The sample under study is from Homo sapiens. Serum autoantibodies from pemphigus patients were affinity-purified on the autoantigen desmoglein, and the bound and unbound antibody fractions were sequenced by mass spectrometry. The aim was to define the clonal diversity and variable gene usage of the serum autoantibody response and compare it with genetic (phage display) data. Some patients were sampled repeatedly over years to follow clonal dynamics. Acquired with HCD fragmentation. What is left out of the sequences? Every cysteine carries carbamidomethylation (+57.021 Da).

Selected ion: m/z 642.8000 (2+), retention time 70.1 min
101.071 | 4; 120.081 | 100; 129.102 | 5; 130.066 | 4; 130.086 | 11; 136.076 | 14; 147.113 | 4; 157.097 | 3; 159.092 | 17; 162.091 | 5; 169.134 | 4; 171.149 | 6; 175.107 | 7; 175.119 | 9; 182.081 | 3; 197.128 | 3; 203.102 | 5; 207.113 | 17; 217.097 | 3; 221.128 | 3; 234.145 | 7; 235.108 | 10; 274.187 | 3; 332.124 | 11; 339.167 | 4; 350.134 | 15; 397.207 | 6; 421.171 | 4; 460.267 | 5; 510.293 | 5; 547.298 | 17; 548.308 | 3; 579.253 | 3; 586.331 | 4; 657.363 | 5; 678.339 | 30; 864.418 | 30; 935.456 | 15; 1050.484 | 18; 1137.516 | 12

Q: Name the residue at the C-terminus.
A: The residue is arginine (R).

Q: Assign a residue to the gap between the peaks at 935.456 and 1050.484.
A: The peaks are 115.028 apart, matching asparagine (N) with deamidation with residue mass 115.027.

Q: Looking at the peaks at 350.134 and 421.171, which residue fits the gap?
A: The two peaks differ by 71.037; this matches alanine (A), residue mass 71.037.

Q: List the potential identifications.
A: FSN[Deamidated]AWMSWVR
ID confidence: high, 90%

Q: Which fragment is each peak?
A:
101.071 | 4 n/a; 120.081 | 100 immonium F; 129.102 | 5 n/a; 130.066 | 4 n/a; 130.086 | 11 n/a; 136.076 | 14 n/a; 147.113 | 4 n/a; 157.097 | 3 n/a; 159.092 | 17 immonium W; 162.091 | 5 n/a; 169.134 | 4 n/a; 171.149 | 6 n/a; 175.107 | 7 n/a; 175.119 | 9 y1; 182.081 | 3 n/a; 197.128 | 3 n/a; 203.102 | 5 n/a; 207.113 | 17 a2; 217.097 | 3 b2-H2O; 221.128 | 3 n/a; 234.145 | 7 n/a; 235.108 | 10 b2; 274.187 | 3 y2; 332.124 | 11 b3-H2O; 339.167 | 4 n/a; 350.134 | 15 b3; 397.207 | 6 n/a; 421.171 | 4 b4; 460.267 | 5 y3; 510.293 | 5 n/a; 547.298 | 17 y4; 548.308 | 3 n/a; 579.253 | 3 n/a; 586.331 | 4 n/a; 657.363 | 5 n/a; 678.339 | 30 y5; 864.418 | 30 y6; 935.456 | 15 y7; 1050.484 | 18 y8; 1137.516 | 12 y9

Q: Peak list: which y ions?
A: y1, y2, y3, y4, y5, y6, y7, y8 and y9.

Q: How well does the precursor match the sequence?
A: The computed m/z is 642.7951; the error is therefore +7.6 ppm.